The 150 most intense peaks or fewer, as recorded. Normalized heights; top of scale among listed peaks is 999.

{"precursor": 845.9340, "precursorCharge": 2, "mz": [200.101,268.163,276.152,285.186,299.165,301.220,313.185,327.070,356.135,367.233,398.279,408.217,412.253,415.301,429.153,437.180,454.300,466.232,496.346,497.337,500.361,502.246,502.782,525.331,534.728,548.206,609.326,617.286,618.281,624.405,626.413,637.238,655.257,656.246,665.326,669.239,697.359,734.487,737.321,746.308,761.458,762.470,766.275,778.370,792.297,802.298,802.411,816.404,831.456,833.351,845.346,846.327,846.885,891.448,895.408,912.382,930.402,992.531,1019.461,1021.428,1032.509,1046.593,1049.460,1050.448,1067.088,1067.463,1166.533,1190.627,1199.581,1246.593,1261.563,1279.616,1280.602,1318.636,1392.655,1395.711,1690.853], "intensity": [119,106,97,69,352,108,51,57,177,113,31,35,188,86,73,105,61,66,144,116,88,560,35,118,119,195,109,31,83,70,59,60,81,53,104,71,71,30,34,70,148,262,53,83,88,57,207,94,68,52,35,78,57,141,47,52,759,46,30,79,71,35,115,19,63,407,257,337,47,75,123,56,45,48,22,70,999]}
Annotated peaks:
200.101 → b2
276.152 → y2
299.165 → b3
412.253 → b4
454.300 → int. QVLL
502.246 → y4
525.331 → b5
617.286 → y5
624.405 → b6
655.257 → int. PSEDPE
746.308 → y6
761.458 → b7
833.351 → y7
912.382 → y8-H2O
930.402 → y8
1049.460 → y9-H2O
1050.448 → y9-NH3
1067.463 → y9
1166.533 → y10
1279.616 → y11
1690.853 → precursor
Peptide call: AQVLLVHPSEDPEEK
Chance of being right: 99%
Mods: none
Elemental formula: C74H119N19O26
Theoretical neutral mass: 1689.8574 Da
Intensity explained: 49%
Bond coverage: 11 of 14
Protein match: Protein TBATA (Tbata, Q7TSD4)
Protein positions: 373-387
Taxon: Mus musculus

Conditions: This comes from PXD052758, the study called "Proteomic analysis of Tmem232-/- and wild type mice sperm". Biological source: Mus musculus. Conditions of this sample: material: sperm from caudal epididymis; time: 8 weeks old; multiplexed genotypes: Tmem232 knockout and wild type. Enzyme used for proteolysis: trypsin. Spectrometer: timsTOF Pro. These are deconvoluted peaks, so an ion of higher charge, the precursor included, can appear at its 1+ m/z.